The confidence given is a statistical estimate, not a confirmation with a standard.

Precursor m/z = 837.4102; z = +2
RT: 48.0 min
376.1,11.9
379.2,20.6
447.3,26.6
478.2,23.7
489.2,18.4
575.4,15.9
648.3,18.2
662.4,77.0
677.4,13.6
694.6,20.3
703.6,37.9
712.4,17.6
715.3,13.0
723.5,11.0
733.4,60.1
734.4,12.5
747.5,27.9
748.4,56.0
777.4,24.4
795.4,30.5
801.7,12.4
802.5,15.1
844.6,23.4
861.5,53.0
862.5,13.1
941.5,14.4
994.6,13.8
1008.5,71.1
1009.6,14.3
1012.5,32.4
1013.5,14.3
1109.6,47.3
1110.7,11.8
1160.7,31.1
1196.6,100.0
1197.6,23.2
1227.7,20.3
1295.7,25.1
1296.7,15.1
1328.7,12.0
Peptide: SYQVSTFQASQTQAK, firm
Mods: none
Molecular formula: C72H112N20O26
Precursor mass error: +0.1 ppm
Precursor neutral mass: 1672.806 Da
Interpreted peaks: 447.3 is y4, 575.4 is y5, 662.4 is y6, 733.4 is y7, 861.5 is y8, 1008.5 is y9, 1109.6 is y10, 1196.6 is y11, 1295.7 is y12, 712.4 is y13++, 379.2 is b3, 478.2 is b4, 941.5 is b8, 1012.5 is b9, 1227.7 is b11, 1328.7 is b12, 715.3 is y7-H2O, 703.6 is y13-H2O++, 648.3 is b6-H2O, 795.4 is b7-H2O, 994.6 is b9-H2O, 734.4 is y7 M+1, 862.5 is y8 M+1, 1009.6 is y9 M+1, 1013.5 is b9 M+1, 1110.7 is y10 M+1, 1197.6 is y11 M+1, 1296.7 is y12 M+1

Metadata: Species in the dataset: Mesomycoplasma hyopneumoniae 232 and Mycoplasma feriruminatoris. Sample conditions: strain: 232; material: cells; medium: Hayflick medium without glucose with 0.5% sodium pyruvate; time: 48 h growth. enzyme=trypsin. The instrument in this experiment was LTQ Orbitrap Velos; ions were fragmented by CID. MS2 resolution: low (0.5 m/z tolerance).